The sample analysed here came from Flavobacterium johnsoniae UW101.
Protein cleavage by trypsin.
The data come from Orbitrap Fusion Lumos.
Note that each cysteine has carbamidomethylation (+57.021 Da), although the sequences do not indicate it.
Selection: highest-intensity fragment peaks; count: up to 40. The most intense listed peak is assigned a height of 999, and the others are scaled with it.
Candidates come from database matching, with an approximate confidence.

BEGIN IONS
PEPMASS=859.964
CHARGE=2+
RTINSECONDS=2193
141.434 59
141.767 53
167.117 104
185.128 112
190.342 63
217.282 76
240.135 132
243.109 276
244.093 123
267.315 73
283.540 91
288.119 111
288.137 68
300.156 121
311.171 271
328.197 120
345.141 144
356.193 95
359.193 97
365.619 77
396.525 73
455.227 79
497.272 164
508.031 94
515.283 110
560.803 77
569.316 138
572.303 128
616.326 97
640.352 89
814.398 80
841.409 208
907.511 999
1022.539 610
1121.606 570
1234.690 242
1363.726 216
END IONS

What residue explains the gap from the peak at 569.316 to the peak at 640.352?
The two peaks differ by 71.036; this matches alanine (A), residue mass 71.037.

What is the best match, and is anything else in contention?
ANGLEIVDGPLAGLHSR, probability 0.99

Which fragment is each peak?
185.128 int LA
243.109 b3
300.156 int GLE
328.197 a4
356.193 b4
569.316 y5
640.352 y6
907.511 y9
1022.539 y10
1121.606 y11
1234.690 y12
1363.726 y13

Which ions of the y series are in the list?
y5, y6, y9, y10, y11, y12 and y13.

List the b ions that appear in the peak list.
b3 and b4.

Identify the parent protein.
Thiol peroxidase (tpx, A5FI25), residues 116 to 132.